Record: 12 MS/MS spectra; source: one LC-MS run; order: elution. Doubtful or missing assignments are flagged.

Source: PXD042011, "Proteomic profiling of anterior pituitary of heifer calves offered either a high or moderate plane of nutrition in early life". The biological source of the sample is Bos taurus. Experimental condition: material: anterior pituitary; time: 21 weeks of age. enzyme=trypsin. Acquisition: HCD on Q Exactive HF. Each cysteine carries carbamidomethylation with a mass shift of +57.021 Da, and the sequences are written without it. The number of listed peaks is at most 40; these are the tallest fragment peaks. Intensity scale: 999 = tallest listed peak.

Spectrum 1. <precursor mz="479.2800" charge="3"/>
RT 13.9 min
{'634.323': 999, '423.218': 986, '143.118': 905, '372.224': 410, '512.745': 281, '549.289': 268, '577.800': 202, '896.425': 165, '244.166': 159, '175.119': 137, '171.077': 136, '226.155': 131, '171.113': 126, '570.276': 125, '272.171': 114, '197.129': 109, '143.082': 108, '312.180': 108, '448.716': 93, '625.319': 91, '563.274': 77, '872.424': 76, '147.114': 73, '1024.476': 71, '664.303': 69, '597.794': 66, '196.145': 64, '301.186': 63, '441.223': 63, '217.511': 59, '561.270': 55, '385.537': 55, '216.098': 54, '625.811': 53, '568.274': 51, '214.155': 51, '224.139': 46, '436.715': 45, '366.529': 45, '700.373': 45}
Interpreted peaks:
y1+	147.114
Interpretation: KHKPVLEEQVTK (uncertain, 60%); or something unlisted (uncertain, 40%)

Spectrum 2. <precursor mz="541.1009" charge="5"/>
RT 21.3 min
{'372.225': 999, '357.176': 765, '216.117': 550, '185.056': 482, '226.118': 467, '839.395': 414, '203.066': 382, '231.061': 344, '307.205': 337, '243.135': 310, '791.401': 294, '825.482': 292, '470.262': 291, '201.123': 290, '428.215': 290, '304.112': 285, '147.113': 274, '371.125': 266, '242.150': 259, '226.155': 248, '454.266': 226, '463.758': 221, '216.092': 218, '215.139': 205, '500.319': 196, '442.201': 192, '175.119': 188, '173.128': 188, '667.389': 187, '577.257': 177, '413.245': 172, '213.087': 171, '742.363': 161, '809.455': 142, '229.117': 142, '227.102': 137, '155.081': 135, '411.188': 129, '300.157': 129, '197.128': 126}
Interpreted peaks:
y1+	147.113
y3+	372.225
y4+	500.319
y5++	307.205
y7+	825.482
y7++	413.245
b2+	231.061
y4-NH3++	242.150
a2+	203.066
int PVKE	454.266
Interpretation: DDSAKPKPEEVVKPVKEPDIKPQK (probable, 90%)
Taxon: Bos taurus

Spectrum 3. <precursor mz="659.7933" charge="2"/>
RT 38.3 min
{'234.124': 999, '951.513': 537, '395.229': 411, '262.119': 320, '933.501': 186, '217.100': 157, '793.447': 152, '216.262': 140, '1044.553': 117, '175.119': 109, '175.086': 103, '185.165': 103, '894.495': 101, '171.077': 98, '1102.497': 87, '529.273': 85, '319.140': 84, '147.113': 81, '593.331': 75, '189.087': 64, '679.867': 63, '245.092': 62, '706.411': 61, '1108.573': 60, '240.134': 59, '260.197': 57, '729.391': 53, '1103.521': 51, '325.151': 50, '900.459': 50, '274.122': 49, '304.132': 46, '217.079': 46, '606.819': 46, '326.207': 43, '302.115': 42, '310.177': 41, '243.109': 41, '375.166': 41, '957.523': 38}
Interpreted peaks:
y1+	147.113
y2+	310.177
y7+	900.459
y9+	1102.497
b2+	217.079
a2+	189.087
Interpretation: TDSDSDFQLYK (probable, 90%)
Taxon: Bos taurus

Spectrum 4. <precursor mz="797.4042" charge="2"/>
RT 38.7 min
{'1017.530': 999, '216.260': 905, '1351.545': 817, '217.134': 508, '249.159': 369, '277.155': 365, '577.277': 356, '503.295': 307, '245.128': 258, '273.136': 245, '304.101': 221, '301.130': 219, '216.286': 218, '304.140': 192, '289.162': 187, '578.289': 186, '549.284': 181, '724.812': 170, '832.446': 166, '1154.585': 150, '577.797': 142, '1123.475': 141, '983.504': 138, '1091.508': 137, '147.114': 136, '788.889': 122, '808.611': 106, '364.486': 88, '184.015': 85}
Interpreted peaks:
y3+	289.162
y5+	503.295
y8+	832.446
y10+	1017.530
y11+	1154.585
y11++	577.797
b2+	277.155
b4+	577.277
b9+	1091.508
a2+	249.159
a4+	549.284
parent-NH3++	788.889
int YH-CO	273.136
int YH	301.130
Interpretation: YLYHGQTLDTLGGR (probable, 90%)
Taxon: Bos taurus

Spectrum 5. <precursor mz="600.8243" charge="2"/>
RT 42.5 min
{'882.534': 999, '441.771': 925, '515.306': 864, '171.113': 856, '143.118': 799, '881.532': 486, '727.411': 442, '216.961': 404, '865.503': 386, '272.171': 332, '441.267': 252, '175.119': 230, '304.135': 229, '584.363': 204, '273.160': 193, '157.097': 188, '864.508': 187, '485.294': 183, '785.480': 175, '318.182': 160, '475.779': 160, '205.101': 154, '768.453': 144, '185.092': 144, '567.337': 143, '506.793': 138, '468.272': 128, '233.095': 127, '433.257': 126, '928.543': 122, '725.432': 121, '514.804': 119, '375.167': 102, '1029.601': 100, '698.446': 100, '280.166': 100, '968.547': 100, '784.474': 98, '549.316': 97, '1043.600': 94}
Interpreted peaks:
y1+	175.119
y6+	727.411
y9+	968.547
b2+	233.095
b3+	304.135
b4+	375.167
y9-H2O++	475.779
a2+	205.101
Interpretation: TMAAVPQDVIR (probable, 90%)
Taxon: Bos taurus

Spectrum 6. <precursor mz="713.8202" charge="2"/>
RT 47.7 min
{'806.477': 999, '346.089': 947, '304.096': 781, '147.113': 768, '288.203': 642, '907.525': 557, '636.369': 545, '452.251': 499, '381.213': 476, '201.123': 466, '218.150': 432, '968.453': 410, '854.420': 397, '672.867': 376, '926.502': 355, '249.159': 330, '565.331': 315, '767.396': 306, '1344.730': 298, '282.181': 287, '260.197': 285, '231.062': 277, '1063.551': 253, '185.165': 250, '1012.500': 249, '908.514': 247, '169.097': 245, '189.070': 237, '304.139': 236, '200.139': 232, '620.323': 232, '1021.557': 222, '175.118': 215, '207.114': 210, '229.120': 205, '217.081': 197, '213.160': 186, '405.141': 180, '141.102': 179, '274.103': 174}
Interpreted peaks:
y1+	147.113
y2+	260.197
y6+	620.323
y7+	767.396
y8+	854.420
y9+	968.453
b2+	231.062
b3+	346.089
y10-H2O+	1063.551
int SAD	274.103
Interpretation: DDDLNSFSSADLK (secure, 99%)
Taxon: Bos taurus

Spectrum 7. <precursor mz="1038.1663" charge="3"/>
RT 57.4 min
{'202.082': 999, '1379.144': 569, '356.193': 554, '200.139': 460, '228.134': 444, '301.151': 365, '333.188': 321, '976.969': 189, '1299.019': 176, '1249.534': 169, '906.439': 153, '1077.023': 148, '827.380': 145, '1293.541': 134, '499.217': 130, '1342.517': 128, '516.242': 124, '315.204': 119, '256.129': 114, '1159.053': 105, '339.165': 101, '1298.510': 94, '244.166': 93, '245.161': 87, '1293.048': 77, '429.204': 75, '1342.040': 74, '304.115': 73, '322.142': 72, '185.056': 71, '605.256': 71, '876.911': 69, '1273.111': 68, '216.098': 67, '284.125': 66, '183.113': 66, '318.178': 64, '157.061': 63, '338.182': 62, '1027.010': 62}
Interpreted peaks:
y3+	333.188
y9+	906.439
y16++	827.380
y17++	876.911
y19++	976.969
y21++	1077.023
y24++	1273.111
y26++	1379.144
b2+	228.134
b3+	356.193
y4-NH3++	216.098
b3-H2O+	338.182
b3-NH3+	339.165
a2+	200.139
int TSD	304.115
int PDTQY	605.256
Interpretation: NLQPDTQYTVTVVPVYSEGDGGRTSDTGR (probable, 90%)
Taxon: Bos taurus

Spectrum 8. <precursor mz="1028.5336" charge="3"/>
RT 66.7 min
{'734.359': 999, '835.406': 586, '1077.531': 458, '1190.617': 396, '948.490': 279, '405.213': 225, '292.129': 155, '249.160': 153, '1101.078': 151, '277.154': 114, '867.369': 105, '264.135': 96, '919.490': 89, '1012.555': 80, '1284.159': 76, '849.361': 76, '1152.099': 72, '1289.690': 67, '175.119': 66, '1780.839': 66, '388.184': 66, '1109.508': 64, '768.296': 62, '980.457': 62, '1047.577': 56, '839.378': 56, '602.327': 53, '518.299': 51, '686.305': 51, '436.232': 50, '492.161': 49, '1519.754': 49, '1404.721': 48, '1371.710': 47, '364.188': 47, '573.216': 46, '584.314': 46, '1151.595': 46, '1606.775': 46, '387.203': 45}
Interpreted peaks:
y1+	175.119
y9+	919.490
y10+	1047.577
y22++	1101.078
y23++	1151.595
b2+	292.129
b3+	405.213
b4+	518.299
b3-H2O+	387.203
b3-NH3+	388.184
b5-NH3+	602.327
b11-NH3+	1190.617
a2+	264.135
y23++ M+1	1152.099
Interpretation: QYLITYTPVAGGDTQEVTVKGDTASTVLR (probable, 90%)
Taxon: Bos taurus

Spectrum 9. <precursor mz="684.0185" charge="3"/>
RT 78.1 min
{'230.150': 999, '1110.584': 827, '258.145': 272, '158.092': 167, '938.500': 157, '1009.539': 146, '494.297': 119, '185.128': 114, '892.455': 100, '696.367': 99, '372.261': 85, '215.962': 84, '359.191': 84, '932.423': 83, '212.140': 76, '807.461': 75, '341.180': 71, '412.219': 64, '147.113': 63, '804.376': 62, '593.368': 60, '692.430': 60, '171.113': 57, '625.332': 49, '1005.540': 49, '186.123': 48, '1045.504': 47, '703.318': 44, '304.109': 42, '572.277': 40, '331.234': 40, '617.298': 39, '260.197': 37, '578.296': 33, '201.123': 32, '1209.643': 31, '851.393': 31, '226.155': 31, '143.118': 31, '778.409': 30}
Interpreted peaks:
y1+	147.113
y5+	578.296
y7+	778.409
y8+	892.455
y9+	1005.540
b6+	572.277
b7+	703.318
b9+	932.423
b10+	1045.504
y4-NH3++	201.123
Interpretation: ARGTGEMTQLLNSLCTAVK (probable, 90%)

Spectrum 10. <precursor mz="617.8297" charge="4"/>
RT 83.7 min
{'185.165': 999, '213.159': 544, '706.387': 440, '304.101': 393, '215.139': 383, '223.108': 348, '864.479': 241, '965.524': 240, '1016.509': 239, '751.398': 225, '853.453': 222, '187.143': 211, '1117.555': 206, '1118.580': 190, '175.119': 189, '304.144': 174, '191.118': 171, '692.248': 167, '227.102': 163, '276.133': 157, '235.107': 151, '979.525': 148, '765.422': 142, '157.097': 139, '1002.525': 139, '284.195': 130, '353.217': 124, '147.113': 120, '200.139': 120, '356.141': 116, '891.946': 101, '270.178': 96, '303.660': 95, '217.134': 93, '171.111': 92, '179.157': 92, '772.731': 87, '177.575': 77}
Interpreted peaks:
y1+	175.119
y6+	706.387
y7+	853.453
y8+	1016.509
y9+	1117.555
b2+	213.159
b3+	284.195
a2+	185.165
int AFG	276.133
Interpretation: VLAFGAKPESTLHTYFPSFLSR (probable, 90%)
Taxon: Bos taurus

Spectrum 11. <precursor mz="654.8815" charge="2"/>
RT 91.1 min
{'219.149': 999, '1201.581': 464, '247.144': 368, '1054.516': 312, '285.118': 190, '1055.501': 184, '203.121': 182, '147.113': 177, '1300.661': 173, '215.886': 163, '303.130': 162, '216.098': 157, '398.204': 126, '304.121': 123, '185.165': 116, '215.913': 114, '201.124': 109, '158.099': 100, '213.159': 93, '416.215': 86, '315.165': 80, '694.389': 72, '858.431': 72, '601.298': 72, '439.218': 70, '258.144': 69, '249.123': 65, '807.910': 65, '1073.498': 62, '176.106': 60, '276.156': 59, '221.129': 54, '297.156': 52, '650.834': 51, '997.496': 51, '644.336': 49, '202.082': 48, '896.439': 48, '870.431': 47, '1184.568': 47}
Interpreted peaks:
y1+	147.113
y8+	870.431
b2+	213.159
a2+	185.165
Interpretation: LVLLYDFGAGLK (probable, 90%)
Taxon: Bos taurus
Likely also present: VFTNSLVFGTSDRVYEK (3+, m/z 654.67): b2+ 247.144, y2+ 276.156, y3+ 439.218, y5+ 694.389, y8+ 997.496, y9+ 1054.516, y10+ 1201.581, y11+ 1300.661

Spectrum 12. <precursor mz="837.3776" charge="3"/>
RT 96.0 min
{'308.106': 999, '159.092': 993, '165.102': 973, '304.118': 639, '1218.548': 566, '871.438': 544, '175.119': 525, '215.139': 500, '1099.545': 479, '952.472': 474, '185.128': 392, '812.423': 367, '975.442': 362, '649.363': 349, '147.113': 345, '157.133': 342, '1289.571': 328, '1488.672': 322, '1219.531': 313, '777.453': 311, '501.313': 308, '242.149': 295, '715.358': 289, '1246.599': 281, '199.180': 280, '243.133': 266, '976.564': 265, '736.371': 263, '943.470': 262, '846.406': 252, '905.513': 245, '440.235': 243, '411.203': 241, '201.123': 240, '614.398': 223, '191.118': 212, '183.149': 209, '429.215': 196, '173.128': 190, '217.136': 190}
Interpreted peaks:
y1+	175.119
y4+	440.235
y6+	715.358
y7+	846.406
y8+	975.442
y10+	1218.548
y11+	1289.571
y13+	1488.672
b2+	308.106
W immonium	159.092
Interpretation: FCIDNGAMIAQAGWEMFQAGHR (probable, 90%)
Taxon: Bos taurus
Likely also present: EIWFFGLQYQDTK (2+, m/z 837.91): y1+ 147.113, b2+ 243.133, b3+ 429.215, y8+ 952.472, y9+ 1099.545, y10+ 1246.599